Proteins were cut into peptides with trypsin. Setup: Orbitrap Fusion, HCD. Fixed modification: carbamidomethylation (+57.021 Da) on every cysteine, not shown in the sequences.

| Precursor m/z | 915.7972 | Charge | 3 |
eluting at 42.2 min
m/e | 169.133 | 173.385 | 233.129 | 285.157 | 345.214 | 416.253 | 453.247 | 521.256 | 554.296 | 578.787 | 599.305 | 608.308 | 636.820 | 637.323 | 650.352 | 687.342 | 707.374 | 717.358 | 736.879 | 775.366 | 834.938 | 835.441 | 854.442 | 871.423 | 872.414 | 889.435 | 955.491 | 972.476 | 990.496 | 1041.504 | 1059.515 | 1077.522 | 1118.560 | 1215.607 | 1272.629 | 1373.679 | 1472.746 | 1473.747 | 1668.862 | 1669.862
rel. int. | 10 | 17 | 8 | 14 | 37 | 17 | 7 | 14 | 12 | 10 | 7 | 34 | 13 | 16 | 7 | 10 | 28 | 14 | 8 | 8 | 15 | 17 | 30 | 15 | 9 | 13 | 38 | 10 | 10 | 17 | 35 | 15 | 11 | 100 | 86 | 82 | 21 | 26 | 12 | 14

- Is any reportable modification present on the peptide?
  No, none.

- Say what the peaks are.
  345.214: y3+ +PTK, 416.253: y4+ +A, 650.352: y6+ +SF, 707.374: y7+ +G, 854.442: y8+ +F, 955.491: y9+ +T, 1118.560: y10+ +Y, 1215.607: y11+ +P, 608.308: y11++, 1272.629: y12+ +G, 636.820: y12++, 1373.679: y13+ +T, 687.342: y13++, 1472.746: y14+ +V, 736.879: y14++, 1668.862: y16+ +PV, 834.938: y16++, 285.157: b3+ +VAN, 453.247: b5+ +PA, 554.296: b6+ +T, 717.358: b7+ +Y, 990.496: b10+ +TAT, 1077.522: b11+ +S, 599.305: y11-H2O++, 872.414: b9-NH3+, 972.476: b10-H2O+, 1059.515: b11-H2O+, 637.323: y12++ 13C, 835.441: y16++ 13C, 1473.747: y14+ 13C, 1669.862: y16+ 13C

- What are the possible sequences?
  VANPATYTATSPVVTGPYTFGSFAPTK (99%)

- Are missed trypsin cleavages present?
  There are none.

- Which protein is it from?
  Oligopeptide-binding protein AppA (appA2, A0A0D8FSY8), residues 194 to 220.

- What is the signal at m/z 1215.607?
  Ion: y11+. m/z: 1215.607. Corresponds to the last 11 residues (PYTFGSFAPTK), charge 1+.